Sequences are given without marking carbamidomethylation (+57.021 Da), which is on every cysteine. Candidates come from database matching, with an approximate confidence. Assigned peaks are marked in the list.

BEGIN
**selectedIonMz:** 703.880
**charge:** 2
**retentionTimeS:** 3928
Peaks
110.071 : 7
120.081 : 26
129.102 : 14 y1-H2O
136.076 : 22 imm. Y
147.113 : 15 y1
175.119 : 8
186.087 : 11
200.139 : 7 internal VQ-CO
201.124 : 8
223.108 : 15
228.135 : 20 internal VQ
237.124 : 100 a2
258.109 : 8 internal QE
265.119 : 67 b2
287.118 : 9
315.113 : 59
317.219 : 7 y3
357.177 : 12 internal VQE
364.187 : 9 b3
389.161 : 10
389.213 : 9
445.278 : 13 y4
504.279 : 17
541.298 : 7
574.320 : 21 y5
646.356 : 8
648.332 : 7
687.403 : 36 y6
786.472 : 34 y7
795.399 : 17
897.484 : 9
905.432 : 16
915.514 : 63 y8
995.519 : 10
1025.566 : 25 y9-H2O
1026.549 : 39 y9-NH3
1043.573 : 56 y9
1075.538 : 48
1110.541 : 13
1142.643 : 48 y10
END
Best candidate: TYVQEVLEQAVK - near certain, 99%
Modified residues: none
Intensity explained: 66%
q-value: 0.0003
Measured neutral mass: 1405.745 Da
Order taken from the database: T1-Y2, A10-V11

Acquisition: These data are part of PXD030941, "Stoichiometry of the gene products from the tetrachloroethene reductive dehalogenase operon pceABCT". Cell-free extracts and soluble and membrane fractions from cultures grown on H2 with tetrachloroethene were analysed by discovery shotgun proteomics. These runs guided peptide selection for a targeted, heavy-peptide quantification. Enzyme used for proteolysis: trypsin. The experiment used Orbitrap Exploris 480 as its mass spectrometer.